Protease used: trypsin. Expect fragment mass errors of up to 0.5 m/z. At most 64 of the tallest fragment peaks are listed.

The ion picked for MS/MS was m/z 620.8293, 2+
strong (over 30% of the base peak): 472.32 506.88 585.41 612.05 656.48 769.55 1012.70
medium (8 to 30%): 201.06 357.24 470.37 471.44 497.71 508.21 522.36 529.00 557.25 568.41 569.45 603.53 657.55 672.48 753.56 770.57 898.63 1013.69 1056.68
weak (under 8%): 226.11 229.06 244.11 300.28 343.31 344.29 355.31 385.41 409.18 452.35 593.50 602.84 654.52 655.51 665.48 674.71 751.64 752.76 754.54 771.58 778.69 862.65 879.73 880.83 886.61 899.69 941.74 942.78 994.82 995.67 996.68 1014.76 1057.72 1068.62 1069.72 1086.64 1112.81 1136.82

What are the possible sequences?
1) DINELSVDTVK[Label:13C(6)15N(2)], secure, 99%

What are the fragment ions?
343.31	b3
355.31	y3
385.41	y7++
452.35	y4-H2O
470.37	y4
471.44	y4 iso1
472.32	b4
506.88	y9++
568.41	b5-NH3
569.45	y5
585.41	b5
612.05	precursor-H2O++
654.52	b6-H2O
655.51	b6-NH3
656.48	y6
657.55	y6 iso1
672.48	b6
751.64	y7-H2O
753.56	b7-H2O
769.55	y7
770.57	y7 iso1
886.61	b8
898.63	y8
899.69	y8 iso1
995.67	y9-NH3
996.68	y9-NH3 iso1
1012.70	y9
1013.69	y9 iso1
1068.62	b10-H2O
1086.64	b10

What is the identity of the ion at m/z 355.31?
m/z 355.31 is labelled y3, which refers to the last 3 residues (TVK), charge 1+.

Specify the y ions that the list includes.
y3, y4, y5, y6, y7, y8 and y9.

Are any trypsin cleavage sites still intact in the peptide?
Zero missed sites.